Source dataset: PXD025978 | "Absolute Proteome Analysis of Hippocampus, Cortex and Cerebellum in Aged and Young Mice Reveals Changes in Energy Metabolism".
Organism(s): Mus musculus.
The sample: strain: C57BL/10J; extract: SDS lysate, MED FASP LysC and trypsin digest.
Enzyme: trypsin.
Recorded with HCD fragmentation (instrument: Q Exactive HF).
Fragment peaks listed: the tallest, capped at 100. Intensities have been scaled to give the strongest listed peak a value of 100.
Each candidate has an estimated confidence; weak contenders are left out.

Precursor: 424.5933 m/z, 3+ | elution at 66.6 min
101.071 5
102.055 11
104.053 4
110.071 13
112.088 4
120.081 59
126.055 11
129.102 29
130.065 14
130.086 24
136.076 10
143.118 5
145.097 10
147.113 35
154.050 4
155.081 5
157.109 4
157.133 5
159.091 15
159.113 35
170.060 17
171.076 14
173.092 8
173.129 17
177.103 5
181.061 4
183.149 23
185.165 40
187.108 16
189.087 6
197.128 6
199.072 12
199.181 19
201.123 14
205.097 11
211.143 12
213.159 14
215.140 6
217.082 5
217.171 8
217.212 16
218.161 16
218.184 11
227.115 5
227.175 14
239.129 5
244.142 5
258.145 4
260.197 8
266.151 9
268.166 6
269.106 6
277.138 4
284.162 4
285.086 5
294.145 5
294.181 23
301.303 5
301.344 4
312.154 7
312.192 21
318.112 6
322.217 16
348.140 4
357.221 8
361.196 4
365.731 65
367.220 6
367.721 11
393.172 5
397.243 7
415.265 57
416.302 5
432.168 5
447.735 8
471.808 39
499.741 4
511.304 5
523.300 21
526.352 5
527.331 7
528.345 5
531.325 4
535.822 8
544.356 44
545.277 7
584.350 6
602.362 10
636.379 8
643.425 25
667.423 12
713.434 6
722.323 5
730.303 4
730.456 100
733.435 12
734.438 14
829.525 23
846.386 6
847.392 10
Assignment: ESLLVSVQRLK
Confidence: high, 99%
Mods: none | Formula: C56H102N16O17 | Theoretical neutral mass: 1270.7609 Da | Matched intensity: 41% | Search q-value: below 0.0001 | Source protein: Nuclear distribution protein nudE-like 1 (Ndel1, Q9ERR1) | Protein's organism: Mus musculus | Precursor neutral mass: 1270.758 Da
Fragment ions: 147.113 [y1], 260.197 [y2], 416.302 [y3], 544.356 [y4], 643.425 [y5], 322.217 [y5++], 730.456 [y6], 365.731 [y6++], 829.525 [y7], 415.265 [y7++], 471.808 [y8++], 528.345 [y9++], 217.082 [b2], 129.102 [y1-H2O], 130.086 [y1-NH3], 527.331 [y4-NH3], 713.434 [y6-NH3], 357.221 [y6-NH3++], 199.072 [b2-H2O], 312.154 [b3-H2O], 102.055 [a1], 189.087 [a2], 101.071 [Q immonium], 112.088 [R-NH3 immonium]